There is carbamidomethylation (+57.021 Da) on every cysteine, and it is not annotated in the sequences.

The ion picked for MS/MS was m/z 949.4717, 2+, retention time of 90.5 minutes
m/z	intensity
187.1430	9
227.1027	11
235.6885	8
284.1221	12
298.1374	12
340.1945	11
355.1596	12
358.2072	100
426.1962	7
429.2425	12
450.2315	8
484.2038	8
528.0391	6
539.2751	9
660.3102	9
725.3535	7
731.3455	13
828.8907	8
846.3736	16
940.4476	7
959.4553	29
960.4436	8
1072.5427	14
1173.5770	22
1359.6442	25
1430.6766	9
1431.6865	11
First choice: ALGPEAGETILDACAAPGGK
How sure: near certain, 99%
PTMs: only the fixed ones
Calculated mass: 1896.9251 Da
Cleavages seen: 11 of 19
Precursor neutral mass: 1896.929 Da
Residues the ladder does not order: A1-G3, P4-E5, G7-E8, C14-A15, P17-K20
Ion assignments:
358.21	y4
429.24	y5
660.31	y7
731.35	y8
846.37	y9
959.46	y10
1072.54	y11
1173.58	y12
1359.64	y14
1430.68	y15
828.89	y17 2+
539.28	b6
725.35	b8
340.19	y4-H2O
450.23	b5-H2O
940.45	parent-H2O 2+
227.10	internal PE
284.12	internal GPE
298.14	internal PEA
355.16	internal GPEA
484.20	internal PEAGE
1431.69	y15 isotope

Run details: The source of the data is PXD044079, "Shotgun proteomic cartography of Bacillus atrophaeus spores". Species of origin: Bacillus atrophaeus ATCC 9372. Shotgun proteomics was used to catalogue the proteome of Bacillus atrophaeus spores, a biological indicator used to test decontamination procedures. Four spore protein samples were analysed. The proteins had been digested by trypsin. Measurements were performed with Q Exactive HF as the instrument.